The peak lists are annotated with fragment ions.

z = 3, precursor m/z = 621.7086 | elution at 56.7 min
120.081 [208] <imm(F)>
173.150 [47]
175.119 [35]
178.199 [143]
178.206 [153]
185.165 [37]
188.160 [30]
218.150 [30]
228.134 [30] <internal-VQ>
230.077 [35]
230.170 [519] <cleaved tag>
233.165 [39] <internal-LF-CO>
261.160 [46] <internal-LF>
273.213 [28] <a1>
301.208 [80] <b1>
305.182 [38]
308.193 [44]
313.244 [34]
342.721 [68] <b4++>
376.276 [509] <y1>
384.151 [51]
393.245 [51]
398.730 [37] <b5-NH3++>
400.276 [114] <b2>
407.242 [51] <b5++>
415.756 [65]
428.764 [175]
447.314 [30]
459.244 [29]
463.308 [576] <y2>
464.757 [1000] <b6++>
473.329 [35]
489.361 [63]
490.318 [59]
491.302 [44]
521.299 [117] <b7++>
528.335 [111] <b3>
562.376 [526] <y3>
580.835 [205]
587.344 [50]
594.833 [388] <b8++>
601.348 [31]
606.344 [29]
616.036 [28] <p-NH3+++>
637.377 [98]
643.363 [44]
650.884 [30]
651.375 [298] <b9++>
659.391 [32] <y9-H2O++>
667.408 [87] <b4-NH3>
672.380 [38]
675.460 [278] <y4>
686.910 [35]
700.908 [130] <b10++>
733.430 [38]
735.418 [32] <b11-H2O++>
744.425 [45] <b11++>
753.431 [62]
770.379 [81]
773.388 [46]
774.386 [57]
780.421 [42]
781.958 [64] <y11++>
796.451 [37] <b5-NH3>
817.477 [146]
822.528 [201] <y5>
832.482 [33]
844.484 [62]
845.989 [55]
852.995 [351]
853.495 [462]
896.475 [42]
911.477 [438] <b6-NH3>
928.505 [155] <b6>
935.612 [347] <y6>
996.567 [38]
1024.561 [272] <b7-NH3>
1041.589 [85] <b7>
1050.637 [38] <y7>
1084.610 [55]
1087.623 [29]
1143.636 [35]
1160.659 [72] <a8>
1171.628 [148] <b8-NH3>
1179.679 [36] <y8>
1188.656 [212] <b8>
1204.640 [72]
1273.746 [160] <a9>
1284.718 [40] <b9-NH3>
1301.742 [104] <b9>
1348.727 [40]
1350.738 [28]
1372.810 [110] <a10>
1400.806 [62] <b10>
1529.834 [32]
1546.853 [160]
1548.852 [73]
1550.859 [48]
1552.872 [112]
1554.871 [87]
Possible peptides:
- [+229.1629]-AVQREDLFIVSK[+229.1629] (very strong)
Chemical formula: C79[13C]8H145N19[15N]2O23 | Theoretical neutral mass: 1862.1031 Da | Precursor error: +0.5 ppm | Intensity explained: 66% | Protein's organism: Mus musculus | Measured neutral mass: 1862.104 Da | Order not shown by the fragments: none

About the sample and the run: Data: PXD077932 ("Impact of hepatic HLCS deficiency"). organism=Mus musculus. Sample conditions: run type: fraction series; material: liver; genotype: Hlcs floxed; time: 24 h fasted; tmt mix: eGFP-injected control and iCre-injected Hlcs liver knockout; fraction: 7. The digestion used trypsin. Fragmentation by HCD; spectra measured on Orbitrap Fusion Lumos.